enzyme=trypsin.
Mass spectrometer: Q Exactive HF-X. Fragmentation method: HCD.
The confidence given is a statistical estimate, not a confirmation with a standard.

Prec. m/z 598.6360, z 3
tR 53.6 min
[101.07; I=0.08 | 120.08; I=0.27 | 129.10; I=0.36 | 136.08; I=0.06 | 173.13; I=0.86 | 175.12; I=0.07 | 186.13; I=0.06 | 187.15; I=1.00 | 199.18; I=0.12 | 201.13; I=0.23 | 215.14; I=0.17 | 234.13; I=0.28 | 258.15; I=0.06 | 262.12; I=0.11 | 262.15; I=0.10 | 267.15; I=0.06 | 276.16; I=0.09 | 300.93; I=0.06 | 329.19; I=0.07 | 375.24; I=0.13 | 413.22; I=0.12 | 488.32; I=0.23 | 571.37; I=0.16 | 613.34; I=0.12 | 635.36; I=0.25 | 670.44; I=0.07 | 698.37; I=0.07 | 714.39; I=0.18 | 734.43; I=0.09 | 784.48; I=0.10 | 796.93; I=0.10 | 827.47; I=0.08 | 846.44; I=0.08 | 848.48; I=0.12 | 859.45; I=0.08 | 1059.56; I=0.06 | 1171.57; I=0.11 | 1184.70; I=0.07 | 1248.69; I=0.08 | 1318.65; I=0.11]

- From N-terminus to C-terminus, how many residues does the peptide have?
  Length: 15 residues.

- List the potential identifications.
  TINFFDNDLTSLHEK
Estimated probability: 0.99
Other candidates: none

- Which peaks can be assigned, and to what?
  {"120.08": "imm F", "129.10": "y_1-H2O", "187.15": "a_2", "215.14": "b_2", "258.15": "y_2-H2O", "276.16": "y_2", "329.19": "b_3", "413.22": "y_3", "613.34": "y_5", "714.39": "y_6", "827.47": "y_7", "1171.57": "y_10", "1318.65": "y_11"}
Probable co-eluting peptide: SLTDKPFGVNVM[Oxidation]LLSR, charge 3, m/z 598.33; its peaks: y_1 175.12, b_2 201.13, y_2 262.15, y_3 375.24, y_4 488.32, y_5 635.36, y_6 734.43, b_8 846.44, y_7 848.48, b_10 1059.56, y_11 1248.69